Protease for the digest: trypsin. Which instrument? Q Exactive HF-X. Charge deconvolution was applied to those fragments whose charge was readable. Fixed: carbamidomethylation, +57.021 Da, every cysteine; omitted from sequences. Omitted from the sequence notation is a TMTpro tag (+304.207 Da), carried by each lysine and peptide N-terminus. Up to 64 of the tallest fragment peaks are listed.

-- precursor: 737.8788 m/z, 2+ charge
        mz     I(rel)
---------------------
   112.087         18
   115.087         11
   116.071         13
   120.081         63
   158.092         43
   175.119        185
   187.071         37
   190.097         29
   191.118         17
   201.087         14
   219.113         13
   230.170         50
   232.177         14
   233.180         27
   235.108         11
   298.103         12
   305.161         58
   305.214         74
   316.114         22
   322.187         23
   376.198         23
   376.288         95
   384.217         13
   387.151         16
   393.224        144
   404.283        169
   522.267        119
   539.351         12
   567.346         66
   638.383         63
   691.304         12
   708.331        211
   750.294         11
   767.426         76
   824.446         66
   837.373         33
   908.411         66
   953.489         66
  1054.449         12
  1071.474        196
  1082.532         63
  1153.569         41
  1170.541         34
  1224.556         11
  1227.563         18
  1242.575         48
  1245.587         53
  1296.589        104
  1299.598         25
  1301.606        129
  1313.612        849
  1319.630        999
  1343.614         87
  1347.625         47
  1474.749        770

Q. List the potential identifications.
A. VYAEGEEAFR (99%)

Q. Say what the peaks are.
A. R-17 immonium (112.087); F immonium (120.081); y1-17 (158.092); y1 (175.119); internal-EGE-18 (298.103); y2-17 (305.161); intact tag (305.214); internal-EGE (316.114); y2 (322.187); y3-17 (376.198); a1 (376.288); internal-AEGE (387.151); y3 (393.224); b1 (404.283); y4 (522.267); a2 (539.351); b2 (567.346); b3 (638.383); y6-17 (691.304); y6 (708.331); b4 (767.426); b5 (824.446); y7 (837.373); y8 (908.411); b6 (953.489); y9-17 (1054.449); y9 (1071.474); b7 (1082.532); b8 (1153.569); parent (1474.749)

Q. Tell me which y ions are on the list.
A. y1, y2, y3, y4, y6, y7, y8 and y9.

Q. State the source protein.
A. Cathepsin L1-like (LOC103048707, A0A9F2WFL0), residues 40 to 49.

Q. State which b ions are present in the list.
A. b1, b2, b3, b4, b5, b6, b7 and b8.

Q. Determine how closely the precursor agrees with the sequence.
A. Error +0.4 ppm vs. calculated m/z 737.8785.